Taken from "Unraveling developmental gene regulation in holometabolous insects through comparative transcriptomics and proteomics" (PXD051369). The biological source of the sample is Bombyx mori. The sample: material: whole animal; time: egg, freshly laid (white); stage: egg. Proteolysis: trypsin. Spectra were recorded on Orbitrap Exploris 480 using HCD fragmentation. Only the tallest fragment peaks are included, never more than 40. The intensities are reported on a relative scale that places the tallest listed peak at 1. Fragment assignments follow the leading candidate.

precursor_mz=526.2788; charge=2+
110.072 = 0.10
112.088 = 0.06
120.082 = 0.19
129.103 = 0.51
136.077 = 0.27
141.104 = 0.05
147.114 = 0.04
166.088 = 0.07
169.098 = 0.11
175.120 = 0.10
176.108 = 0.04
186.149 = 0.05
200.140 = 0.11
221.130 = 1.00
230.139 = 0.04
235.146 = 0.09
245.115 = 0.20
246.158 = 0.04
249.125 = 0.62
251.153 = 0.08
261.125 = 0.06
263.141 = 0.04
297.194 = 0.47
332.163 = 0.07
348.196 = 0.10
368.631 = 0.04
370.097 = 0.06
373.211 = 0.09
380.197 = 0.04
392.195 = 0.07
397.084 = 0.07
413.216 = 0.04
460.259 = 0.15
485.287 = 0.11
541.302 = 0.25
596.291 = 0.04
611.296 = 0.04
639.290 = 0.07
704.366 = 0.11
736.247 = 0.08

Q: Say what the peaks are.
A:
| m/z | ion |
|---|---|
| 245.115 | y2 +PE |
| 373.211 | y3 +K |
| 541.302 | y5 +PA |
| 704.366 | y6 +Y |
| 249.125 | b2 +TF |
| 348.196 | b3 +V |
| 221.130 | a2 |
| 141.104 | internal PA-CO |
| 169.098 | internal PA |
| 200.140 | internal AK |
| 235.146 | internal VY-CO |
| 261.125 | internal YP |
| 263.141 | internal VY |
| 297.194 | internal PAK |
| 332.163 | internal YPA |
| 460.259 | internal YPAK |
| 120.082 | immonium F |
| 136.077 | immonium Y |

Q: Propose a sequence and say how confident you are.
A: TFVYPAKPE
Estimated probability: 98%

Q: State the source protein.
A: Insulin-related peptide binding protein (733013, Q1HPN0), residues 247 to 255.

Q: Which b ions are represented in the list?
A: b2 and b3.

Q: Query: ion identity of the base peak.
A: The ion at m/z 221.130 is a2, corresponding to the first 2 residues (TF), charge 1+, minus CO.